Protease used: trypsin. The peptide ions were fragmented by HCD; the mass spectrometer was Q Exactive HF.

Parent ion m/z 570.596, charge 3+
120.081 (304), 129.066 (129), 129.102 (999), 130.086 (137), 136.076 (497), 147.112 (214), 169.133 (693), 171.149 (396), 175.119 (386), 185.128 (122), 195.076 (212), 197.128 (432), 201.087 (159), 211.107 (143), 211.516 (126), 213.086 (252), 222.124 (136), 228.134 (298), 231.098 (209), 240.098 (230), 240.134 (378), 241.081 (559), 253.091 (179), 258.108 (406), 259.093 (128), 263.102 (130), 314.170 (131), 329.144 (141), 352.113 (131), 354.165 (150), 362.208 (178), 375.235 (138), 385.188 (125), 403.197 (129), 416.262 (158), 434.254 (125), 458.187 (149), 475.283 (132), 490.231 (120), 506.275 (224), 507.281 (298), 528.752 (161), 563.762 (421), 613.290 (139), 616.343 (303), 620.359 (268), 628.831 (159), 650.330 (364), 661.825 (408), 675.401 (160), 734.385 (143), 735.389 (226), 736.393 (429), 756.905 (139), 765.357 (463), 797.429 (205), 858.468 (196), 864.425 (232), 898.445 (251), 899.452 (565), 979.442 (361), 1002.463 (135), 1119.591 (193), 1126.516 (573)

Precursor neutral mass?
The calculation (m/z − 1.00728) × 3 returns 1708.766 Da.

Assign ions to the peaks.
147.112	y1 +K
434.254	y3 +MR
650.330	y5 +SE
765.357	y6 +D
864.425	y7 +V
979.442	y8 +D
490.231	y8^2
1126.516	y9 +F
563.762	y9^2
613.290	y10^2 +V
661.825	y11^2 +P
259.093	b2 +EE
129.102	y1-H2O
130.086	y1-NH3
241.081	b2-H2O
231.098	a2
120.081	immonium F

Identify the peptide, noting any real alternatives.
EEEPVFDVDSEMRK [99%]

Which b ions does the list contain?
b2.